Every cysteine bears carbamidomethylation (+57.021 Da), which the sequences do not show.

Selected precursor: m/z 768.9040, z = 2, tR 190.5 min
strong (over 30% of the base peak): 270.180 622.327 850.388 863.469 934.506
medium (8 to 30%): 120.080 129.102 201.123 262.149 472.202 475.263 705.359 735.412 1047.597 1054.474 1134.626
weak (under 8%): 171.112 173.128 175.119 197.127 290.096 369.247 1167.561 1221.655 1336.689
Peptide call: LSDSSIAQIFNVSR
Probability correct: 0.99
Modifications: none | Molecular formula: C66H109N19O23 | Error: -0.6 ppm | Bonds covered: 11 of 13 | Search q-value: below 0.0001 | From protein: Uncharacterized protein (PP_0019, Q88RW0)
Fragment annotation: 934.506 is y8 | 863.469 is y7 | 622.327 is y5 | 735.412 is y6 | 1047.597 is y9 | 120.080 is immonium F | 1134.626 is y10 | 472.202 is b5-H2O | 475.263 is y4 | 201.123 is b2 | 262.149 is y2 | 173.128 is a2 | 1221.655 is y11 | 175.119 is y1 | 1336.689 is y12 | 290.096 is SDS internal

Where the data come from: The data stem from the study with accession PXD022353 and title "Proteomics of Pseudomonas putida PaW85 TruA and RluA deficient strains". The sample was sourced from Pseudomonas putida KT2440. Conditions of this sample: strain: PaW85 (KT2440 isogenic); material: whole cells; genotype: rluA deletion; medium: M9 glucose + casamino acids; time: mid-log phase. Peptides were produced with trypsin as the protease. Note that the instrument was LTQ Orbitrap XL.